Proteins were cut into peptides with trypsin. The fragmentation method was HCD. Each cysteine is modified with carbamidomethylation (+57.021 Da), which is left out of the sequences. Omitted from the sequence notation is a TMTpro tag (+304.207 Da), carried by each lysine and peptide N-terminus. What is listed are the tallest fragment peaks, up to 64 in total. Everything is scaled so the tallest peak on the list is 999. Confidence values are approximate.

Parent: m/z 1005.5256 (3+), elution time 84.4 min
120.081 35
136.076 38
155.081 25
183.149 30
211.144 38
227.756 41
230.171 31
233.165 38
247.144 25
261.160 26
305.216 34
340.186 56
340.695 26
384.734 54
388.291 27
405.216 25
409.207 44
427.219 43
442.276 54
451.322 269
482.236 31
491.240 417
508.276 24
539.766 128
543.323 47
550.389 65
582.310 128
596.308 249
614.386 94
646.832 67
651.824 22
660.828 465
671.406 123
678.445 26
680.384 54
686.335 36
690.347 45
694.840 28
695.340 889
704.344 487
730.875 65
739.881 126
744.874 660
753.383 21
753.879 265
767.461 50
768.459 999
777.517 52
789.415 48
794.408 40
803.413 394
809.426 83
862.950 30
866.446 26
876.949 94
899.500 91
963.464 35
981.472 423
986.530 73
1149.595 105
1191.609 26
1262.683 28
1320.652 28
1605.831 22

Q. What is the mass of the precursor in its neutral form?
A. Neutral mass: 3013.555 Da; formula: (m/z − 1.00728) × 3.

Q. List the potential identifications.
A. HTHEGDPLESVVFIYSMPGYK, 0.99

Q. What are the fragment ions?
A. [(120.081, "imm(F)"), (136.076, "imm(Y)"), (155.081, "int(PG)"), (183.149, "int(PL-CO)"), (211.144, "int(PL)"), (233.165, "int(FI-CO)"), (247.144, "int(VF)"), (261.160, "int(FI)"), (305.216, "intact tag"), (340.186, "int(PLE)"), (340.695, "b3(2+)"), (384.734, "y4(2+)"), (405.216, "b4(2+)"), (427.219, "int(PLES)"), (442.276, "b1"), (451.322, "y1"), (482.236, "b6-H2O(2+)"), (491.240, "b6(2+)"), (539.766, "b7(2+)"), (543.323, "b2"), (596.308, "b8(2+)"), (614.386, "y2"), (651.824, "b9-H2O(2+)"), (660.828, "b9(2+)"), (671.406, "y3"), (680.384, "b3"), (695.340, "b10-H2O(2+)"), (704.344, "b10(2+)"), (744.874, "b11-H2O(2+)"), (753.879, "b11(2+)"), (768.459, "y4"), (794.408, "b12-H2O(2+)"), (803.413, "b12(2+)"), (809.426, "b4"), (866.446, "b5"), (876.949, "b13(2+)"), (899.500, "y5"), (963.464, "b6-H2O"), (981.472, "b6"), (986.530, "y6"), (1149.595, "y7"), (1191.609, "b8"), (1262.683, "y8"), (1320.652, "b9"), (1605.831, "b12")]

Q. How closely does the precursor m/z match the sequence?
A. Theoretical m/z = 1005.5241, thus error = +1.5 ppm.

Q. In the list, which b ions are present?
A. b1, b2, b3, b4, b5, b6, b7, b8, b9, b10, b11, b12 and b13.

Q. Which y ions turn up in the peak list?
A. y1, y2, y3, y4, y5, y6, y7 and y8.

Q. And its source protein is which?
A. Twinfilin-2 (TWF2, Q6IBS0), residues 243 to 263.